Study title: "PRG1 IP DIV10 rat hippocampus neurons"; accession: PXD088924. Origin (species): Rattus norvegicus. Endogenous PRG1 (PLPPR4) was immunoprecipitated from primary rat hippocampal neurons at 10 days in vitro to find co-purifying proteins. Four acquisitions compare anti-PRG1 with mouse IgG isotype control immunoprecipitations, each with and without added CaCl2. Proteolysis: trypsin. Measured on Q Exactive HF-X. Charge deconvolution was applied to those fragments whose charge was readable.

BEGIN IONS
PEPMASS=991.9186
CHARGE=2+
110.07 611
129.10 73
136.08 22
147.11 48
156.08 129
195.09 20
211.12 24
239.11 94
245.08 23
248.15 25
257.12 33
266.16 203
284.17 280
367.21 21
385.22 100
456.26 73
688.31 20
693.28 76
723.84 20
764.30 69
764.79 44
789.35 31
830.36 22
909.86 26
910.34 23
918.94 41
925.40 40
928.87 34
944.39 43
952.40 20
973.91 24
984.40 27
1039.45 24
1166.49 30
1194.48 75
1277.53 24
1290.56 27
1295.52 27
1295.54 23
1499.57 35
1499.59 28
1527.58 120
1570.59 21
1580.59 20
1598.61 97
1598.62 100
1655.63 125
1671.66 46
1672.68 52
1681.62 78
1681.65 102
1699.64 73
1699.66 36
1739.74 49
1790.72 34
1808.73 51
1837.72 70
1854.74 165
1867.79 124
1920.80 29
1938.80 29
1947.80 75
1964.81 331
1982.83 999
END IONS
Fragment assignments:
- Imm-H, 110.07
- y(1)-H2O, 129.10
- Imm-Y, 136.08
- y(1), 147.11
- TH-CO internal, 211.12
- TH internal, 239.11
- b(2), 245.08
- y(2)-H2O, 266.16
- y(2), 284.17
- y(3)-H2O, 367.21
- y(3), 385.22
- y(4), 456.26
- y(6), 688.31
- b(5), 693.28
- y(12)^2, 723.84
- b(12)^2, 764.30
- y(7), 789.35
- b(6), 830.36
- b(15)-H2O^2, 909.86
- b(15)-NH3^2, 910.34
- y(15)-H2O^2, 925.40
- b(7), 944.39
- y(8), 952.40
- y(9), 1039.45
- a(9), 1166.49
- b(9), 1194.48
- b(10)-H2O, 1277.53
- y(11), 1290.56
- b(10), 1295.52
- a(12), 1499.59
- b(12), 1527.58
- b(13)-H2O, 1580.59
- b(13), 1598.62
- b(14)-H2O, 1681.65
- b(14), 1699.66
- y(15), 1867.79
- p, 1982.83
Interpretation: DEYERHNSYTCEATHK
Assignment confidence: high, 99%
Modifications: none
Theoretical neutral mass: 1981.8225 Da
Mass error: +0.1 ppm
Bonds covered: 13 of 15
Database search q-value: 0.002
Neutral mass: 1981.823 Da